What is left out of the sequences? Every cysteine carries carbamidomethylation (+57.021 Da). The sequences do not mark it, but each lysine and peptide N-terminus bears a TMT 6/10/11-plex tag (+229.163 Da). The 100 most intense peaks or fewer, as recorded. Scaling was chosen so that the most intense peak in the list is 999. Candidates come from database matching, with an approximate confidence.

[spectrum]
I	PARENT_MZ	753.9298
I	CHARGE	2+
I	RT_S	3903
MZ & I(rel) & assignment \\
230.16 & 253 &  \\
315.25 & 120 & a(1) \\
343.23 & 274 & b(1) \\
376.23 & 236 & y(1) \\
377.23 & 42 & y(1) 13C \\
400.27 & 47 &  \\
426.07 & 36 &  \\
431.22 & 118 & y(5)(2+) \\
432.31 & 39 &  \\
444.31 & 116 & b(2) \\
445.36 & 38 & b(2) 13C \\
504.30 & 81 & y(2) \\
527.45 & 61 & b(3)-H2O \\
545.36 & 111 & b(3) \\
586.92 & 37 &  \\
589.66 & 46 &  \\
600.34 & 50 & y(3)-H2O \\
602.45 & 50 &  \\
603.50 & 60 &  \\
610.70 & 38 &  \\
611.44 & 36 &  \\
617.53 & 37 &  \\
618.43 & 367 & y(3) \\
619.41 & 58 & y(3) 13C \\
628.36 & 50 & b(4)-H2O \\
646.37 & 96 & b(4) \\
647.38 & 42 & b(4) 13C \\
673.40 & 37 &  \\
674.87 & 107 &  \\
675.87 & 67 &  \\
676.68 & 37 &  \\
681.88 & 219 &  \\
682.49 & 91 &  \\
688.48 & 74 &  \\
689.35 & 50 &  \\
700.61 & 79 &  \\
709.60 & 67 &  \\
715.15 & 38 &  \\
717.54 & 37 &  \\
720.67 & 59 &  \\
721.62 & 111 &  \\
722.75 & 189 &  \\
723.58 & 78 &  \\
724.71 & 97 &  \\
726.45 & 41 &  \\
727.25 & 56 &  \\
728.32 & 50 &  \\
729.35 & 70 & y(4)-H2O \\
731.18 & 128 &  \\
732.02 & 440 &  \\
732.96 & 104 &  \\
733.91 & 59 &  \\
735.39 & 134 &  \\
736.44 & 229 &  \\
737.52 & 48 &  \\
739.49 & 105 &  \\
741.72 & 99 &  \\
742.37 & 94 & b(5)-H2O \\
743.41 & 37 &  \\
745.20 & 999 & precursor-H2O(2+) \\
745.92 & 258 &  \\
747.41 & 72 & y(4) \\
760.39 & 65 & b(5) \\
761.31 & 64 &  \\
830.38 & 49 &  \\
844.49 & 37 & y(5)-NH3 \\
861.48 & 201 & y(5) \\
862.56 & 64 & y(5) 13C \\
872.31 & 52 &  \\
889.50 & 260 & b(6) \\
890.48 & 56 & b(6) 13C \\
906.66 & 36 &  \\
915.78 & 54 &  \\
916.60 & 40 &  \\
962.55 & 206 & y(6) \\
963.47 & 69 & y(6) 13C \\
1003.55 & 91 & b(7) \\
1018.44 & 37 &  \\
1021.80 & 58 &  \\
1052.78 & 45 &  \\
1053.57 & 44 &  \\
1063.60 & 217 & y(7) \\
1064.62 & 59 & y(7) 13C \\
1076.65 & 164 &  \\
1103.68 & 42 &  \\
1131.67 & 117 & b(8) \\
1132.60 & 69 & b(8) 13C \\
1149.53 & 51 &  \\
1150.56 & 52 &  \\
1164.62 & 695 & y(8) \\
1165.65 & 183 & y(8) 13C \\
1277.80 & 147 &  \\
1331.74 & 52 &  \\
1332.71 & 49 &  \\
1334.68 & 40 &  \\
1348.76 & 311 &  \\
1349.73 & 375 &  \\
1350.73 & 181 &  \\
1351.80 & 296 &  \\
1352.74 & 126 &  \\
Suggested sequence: ITTTNENQK - 99%
Modified residues: only the fixed ones; Mass error: -0.3 ppm; Intensity explained: 47%; Cleavages seen: 8 of 8; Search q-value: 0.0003; Taxon: Homo sapiens

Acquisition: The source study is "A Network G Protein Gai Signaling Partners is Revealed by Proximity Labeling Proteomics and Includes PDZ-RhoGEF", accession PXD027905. Organism of origin: Homo sapiens. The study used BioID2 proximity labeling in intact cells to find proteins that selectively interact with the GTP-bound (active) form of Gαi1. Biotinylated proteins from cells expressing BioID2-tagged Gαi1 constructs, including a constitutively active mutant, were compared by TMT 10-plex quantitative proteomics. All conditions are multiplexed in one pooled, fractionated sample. Cleaved with trypsin. Instrument and fragmentation method: Orbitrap Fusion, CID. Low-resolution MS/MS; allow 0.5 m/z on fragment masses.